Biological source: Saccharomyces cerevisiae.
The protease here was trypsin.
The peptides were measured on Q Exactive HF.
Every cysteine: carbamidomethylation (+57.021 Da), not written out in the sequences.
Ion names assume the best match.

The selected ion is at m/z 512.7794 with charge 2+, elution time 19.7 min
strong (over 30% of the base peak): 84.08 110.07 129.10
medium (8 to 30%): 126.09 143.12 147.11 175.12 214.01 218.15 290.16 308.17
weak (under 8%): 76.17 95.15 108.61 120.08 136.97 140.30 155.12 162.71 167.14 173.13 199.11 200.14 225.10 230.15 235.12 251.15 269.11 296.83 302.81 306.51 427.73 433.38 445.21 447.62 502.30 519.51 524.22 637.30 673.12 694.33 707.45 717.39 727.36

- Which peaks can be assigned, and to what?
    147.11 y1
  218.15 y2
  502.30 y5
  717.39 y7
  427.73 y8++
  308.17 b3
  637.30 b6
  694.33 b7
  129.10 y1-H2O
  200.14 y2-H2O
  290.16 b3-H2O
  143.12 a2
  225.10 internal-HS
  251.15 internal-LH
  84.08 K-NH3 immonium
  110.07 H immonium

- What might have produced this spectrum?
  GLHSQNGIAK - confident

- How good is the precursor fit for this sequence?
  Using the theoretical m/z of 512.7803, one obtains an error of -1.8 ppm.

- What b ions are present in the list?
  b3, b6 and b7.

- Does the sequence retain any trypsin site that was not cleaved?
  No site was missed.